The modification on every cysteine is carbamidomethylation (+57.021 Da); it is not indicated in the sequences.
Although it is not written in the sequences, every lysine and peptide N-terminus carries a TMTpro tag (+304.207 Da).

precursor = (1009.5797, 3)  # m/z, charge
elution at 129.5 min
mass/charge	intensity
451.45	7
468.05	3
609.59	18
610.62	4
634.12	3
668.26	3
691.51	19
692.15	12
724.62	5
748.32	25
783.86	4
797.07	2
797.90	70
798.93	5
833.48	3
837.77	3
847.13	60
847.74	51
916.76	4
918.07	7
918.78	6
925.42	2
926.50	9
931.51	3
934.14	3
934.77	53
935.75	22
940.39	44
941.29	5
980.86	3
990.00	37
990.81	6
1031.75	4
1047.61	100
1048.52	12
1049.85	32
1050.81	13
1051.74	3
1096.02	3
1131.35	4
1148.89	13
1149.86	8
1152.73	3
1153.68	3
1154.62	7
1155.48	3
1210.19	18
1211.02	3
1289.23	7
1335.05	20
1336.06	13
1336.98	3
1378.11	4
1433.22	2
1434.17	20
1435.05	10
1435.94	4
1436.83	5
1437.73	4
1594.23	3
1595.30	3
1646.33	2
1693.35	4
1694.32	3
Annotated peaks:
797.90 → b9^2
847.13 → b10^2
934.77 → y6
940.39 → b11^2
990.00 → b12^2
1049.85 → y7
748.32 → b8^2
935.75 → y6 iso1
1434.17 → y10
1335.05 → y9
691.51 → b7^2
609.59 → y3
1050.81 → y7 iso1
1148.89 → y8
1336.06 → y9 iso1
1435.05 → y10 iso1
1149.86 → y8 iso1
451.45 → y1
724.62 → y4
610.62 → y3 iso1
1693.35 → b10
916.76 → y6-H2O
1031.75 → y7-H2O
1594.23 → b9
668.26 → y9^2
634.12 → b6^2
468.05 → y6^2
837.77 → y5
1096.02 → b14^2
1694.32 → b10 iso1
1595.30 → b9 iso1
Peptide: SAIKEEDLVVWVDPLDGTK - confident, 99%
Explained intensity: 63% | Organism: Homo sapiens | Neutral mass: 3025.717 Da

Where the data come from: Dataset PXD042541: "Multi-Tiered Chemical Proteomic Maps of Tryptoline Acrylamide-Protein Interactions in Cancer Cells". The sample was taken from Homo sapiens. The study maps protein targets of stereochemically defined, alkyne-tagged tryptoline acrylamide electrophiles (stereoprobes) in human cancer cells. It combines protein-directed and cysteine-directed activity-based protein profiling of compound-treated cells. Each run appears to combine several compound treatments in one multiplexed sample. Recorded for this sample: strain: Ramos; material: cells. The proteins had been digested by trypsin. Acquired with CID fragmentation. Fragment m/z values are accurate only to about 0.5.